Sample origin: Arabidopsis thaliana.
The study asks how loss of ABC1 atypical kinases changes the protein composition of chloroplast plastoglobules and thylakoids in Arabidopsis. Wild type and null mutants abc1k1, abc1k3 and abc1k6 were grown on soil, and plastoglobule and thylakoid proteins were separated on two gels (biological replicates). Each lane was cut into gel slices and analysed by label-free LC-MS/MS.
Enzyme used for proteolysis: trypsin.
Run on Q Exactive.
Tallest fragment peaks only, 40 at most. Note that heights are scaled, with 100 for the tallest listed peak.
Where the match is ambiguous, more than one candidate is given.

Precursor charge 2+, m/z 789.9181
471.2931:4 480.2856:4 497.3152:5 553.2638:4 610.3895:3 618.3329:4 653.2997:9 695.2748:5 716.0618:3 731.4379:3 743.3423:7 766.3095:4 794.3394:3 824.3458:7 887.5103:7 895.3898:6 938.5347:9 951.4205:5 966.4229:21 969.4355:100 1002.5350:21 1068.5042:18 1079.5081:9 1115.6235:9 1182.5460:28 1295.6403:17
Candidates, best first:
1. IGIINVPEW(+3.99)YDAGK	0.40
2. something else	0.60
Observed mass: 1577.822 Da
Peak annotations: 553.26 is y5; 610.39 is b6; 695.27 is int PEW(+3.99)YD; 743.34 is y6; 766.31 is int PEW(+3.99)YDA; 951.42 is y8-H2O; 969.44 is y8; 1068.50 is y9; 1182.55 is y10; 1295.64 is y11